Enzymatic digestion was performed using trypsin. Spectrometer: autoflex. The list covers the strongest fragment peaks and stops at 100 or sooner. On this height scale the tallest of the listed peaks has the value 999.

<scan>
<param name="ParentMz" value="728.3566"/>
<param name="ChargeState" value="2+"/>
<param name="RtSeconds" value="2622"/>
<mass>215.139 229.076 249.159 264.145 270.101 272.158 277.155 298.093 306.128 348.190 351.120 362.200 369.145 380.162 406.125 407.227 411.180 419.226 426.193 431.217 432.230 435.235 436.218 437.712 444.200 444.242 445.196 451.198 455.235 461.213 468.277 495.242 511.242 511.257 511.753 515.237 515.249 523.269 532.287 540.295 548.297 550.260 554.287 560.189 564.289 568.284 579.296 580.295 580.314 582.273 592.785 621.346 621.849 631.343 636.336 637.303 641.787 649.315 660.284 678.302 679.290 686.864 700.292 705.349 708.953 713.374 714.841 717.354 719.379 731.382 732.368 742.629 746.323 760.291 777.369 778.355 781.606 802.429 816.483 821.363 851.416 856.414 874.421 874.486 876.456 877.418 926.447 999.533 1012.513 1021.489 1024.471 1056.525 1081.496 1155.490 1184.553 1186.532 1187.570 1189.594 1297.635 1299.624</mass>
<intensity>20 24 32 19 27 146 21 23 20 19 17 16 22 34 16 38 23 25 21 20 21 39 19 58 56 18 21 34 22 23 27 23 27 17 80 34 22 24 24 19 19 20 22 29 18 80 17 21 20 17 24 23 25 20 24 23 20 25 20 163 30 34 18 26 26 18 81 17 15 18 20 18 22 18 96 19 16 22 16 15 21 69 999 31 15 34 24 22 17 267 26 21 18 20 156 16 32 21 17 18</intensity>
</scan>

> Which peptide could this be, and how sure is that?
SAIYFPVYAHC(cam)K (confident)

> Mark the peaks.
249.159,internal IY-CO
270.101,internal HC(cam)-CO
272.158,b3+
277.155,internal IY
298.093,internal HC(cam)
348.190,internal AIY
426.193,y3-H2O+
437.712,y7++
444.200,y3+
515.237,y4+
568.284,internal PVYAH
592.785,y9++
649.315,y10++
678.302,y5+
777.369,y6+
874.421,y7+
1012.513,b9+
1021.489,y8+
1184.553,y9+
1297.635,y10+

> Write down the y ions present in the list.
y3, y4, y5, y6, y7, y8, y9 and y10.